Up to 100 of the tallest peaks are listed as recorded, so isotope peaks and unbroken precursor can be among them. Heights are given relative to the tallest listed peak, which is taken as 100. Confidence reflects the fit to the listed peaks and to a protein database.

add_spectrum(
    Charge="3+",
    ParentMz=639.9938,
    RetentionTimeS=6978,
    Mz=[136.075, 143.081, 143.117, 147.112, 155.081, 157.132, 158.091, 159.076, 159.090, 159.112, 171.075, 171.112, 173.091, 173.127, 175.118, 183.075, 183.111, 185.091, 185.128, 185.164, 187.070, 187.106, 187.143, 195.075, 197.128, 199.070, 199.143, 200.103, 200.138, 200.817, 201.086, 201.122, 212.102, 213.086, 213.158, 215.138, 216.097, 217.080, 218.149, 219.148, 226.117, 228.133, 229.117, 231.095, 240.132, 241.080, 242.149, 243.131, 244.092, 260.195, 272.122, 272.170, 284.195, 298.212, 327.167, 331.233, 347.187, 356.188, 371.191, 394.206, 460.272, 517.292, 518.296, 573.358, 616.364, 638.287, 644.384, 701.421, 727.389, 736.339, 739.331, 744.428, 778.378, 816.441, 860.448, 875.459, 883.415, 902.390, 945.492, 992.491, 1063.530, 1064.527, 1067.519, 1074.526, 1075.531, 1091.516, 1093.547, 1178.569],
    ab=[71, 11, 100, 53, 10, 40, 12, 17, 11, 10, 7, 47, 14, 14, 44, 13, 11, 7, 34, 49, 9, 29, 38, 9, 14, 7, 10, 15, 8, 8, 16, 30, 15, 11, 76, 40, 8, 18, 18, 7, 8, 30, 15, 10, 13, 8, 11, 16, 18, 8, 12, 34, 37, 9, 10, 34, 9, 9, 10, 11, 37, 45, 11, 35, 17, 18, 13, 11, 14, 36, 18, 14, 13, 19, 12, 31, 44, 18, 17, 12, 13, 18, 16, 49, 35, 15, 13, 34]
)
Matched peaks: {"147.112": "y1 +K", "218.149": "y2 +A", "331.233": "y3 +L", "460.272": "y4 +E", "573.358": "y5 +L", "701.421": "y6 +Q", "816.441": "y7 +D", "945.492": "y8 +E", "1074.526": "y9 +E", "171.112": "b2 +GL", "200.138": "y2-H2O", "201.122": "y2-NH3", "143.117": "a2", "371.191": "internal-QLE", "1075.531": "y9 M+1"}
Best candidate: GLETGSSLVEEDQLELAK
Probability correct: 0.99
Mods: none
Calculated mass: 1916.9579 Da
Precursor error: +0.9 ppm
Explained intensity: 27%
Backbone bonds with an ion: 10 of 17
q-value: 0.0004
Protein: Phosphoglycerate kinase (PANT1444_LOCUS16923, A0A7S0F4H3)
Protein positions: 269-286
Taxon: Phaeocystis antarctica
Measured neutral mass: 1916.960 Da
Order taken from the database: G1-L2, E3-V9

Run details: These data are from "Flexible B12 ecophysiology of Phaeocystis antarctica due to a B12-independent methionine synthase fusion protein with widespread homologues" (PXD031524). The sample under study is from Phaeocystis antarctica. Tryptic digests of culture proteins; trap and C18 reverse-phase nano-LC (140 min gradient) on a Q Exactive Orbitrap, data-dependent top-10 MS2, label-free. The proteins were cleaved with trypsin. What were the spectra measured on? Q Exactive.